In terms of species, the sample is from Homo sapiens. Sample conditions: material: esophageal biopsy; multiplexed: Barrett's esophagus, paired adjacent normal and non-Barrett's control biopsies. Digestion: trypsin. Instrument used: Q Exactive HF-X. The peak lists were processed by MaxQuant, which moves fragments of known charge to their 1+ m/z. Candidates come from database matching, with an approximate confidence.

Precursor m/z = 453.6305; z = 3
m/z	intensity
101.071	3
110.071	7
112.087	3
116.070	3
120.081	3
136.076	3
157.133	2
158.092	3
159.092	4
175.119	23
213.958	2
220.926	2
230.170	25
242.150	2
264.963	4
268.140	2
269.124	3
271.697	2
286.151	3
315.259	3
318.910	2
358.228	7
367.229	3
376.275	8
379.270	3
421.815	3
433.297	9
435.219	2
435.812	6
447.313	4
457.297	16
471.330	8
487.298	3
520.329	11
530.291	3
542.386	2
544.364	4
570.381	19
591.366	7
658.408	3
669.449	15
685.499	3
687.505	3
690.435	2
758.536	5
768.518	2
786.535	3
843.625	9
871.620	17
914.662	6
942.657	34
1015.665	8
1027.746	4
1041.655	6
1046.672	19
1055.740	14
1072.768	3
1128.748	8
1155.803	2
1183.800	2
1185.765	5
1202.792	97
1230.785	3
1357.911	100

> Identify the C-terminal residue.
K, lysine.

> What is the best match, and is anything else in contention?
(+229.16)-QVIVVASGK(+229.16)
Match confidence: 0.99
Could also be: n/a

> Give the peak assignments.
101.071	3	Q immonium
110.071	7	unassigned
112.087	3	unassigned
116.070	3	unassigned
120.081	3	unassigned
136.076	3	unassigned
157.133	2	unassigned
158.092	3	unassigned
159.092	4	unassigned
175.119	23	unassigned
213.958	2	unassigned
220.926	2	unassigned
230.170	25	whole tag
242.150	2	unassigned
264.963	4	unassigned
268.140	2	unassigned
269.124	3	unassigned
271.697	2	unassigned
286.151	3	unassigned
315.259	3	unassigned
318.910	2	unassigned
358.228	7	b(1)+
367.229	3	unassigned
376.275	8	y(1)+
379.270	3	unassigned
421.815	3	unassigned
433.297	9	y(2)+
435.219	2	unassigned
435.812	6	unassigned
447.313	4	unassigned
457.297	16	b(2)+
471.330	8	unassigned
487.298	3	unassigned
520.329	11	y(3)+
530.291	3	unassigned
542.386	2	a(3)+
544.364	4	unassigned
570.381	19	b(3)+
591.366	7	y(4)+
658.408	3	unassigned
669.449	15	b(4)+
685.499	3	unassigned
687.505	3	unassigned
690.435	2	y(5)+
758.536	5	unassigned
768.518	2	b(5)+
786.535	3	unassigned
843.625	9	unassigned
871.620	17	unassigned
914.662	6	unassigned
942.657	34	unassigned
1015.665	8	unassigned
1027.746	4	unassigned
1041.655	6	unassigned
1046.672	19	unassigned
1055.740	14	unassigned
1072.768	3	unassigned
1128.748	8	unassigned
1155.803	2	unassigned
1183.800	2	unassigned
1185.765	5	unassigned
1202.792	97	unassigned
1230.785	3	unassigned
1357.911	100	unassigned

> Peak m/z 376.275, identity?
The peak at m/z 376.275 is y(1)+: the last residue (K), charge 1+.

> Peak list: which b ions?
b1, b2, b3, b4 and b5.